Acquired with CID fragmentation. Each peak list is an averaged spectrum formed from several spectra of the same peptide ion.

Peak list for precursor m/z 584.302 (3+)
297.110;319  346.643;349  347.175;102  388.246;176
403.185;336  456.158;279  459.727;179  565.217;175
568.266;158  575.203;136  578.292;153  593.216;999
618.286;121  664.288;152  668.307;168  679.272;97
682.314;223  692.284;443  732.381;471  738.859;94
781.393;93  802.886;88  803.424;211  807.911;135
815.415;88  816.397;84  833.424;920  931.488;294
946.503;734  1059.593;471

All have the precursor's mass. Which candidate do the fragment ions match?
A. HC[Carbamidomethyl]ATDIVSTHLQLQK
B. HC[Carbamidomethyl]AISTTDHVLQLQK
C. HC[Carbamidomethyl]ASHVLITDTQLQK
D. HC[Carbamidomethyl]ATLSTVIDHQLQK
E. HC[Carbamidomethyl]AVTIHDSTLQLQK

The answer is C. The counts of b and y ions that match are 5 for A, 5 for B, 16 for C, 5 for D and 5 for E.

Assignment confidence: confident, 99%
Assignments:
297.11  b5(2+)
346.64  b6(2+)
388.25  y3
403.19  b7(2+)
456.16  b4
459.73  b8(2+)
565.22  a5
575.20  b5-H2O
578.29  prec-H2O(3+)
593.22  b5
618.29  b11(2+)
664.29  a6
682.31  b12(2+)
692.28  b6
732.38  y6
738.86  b13(2+)
802.89  b14(2+)
815.42  y7-H2O
816.40  y7-NH3
833.42  y7
946.50  y8
1059.59  y9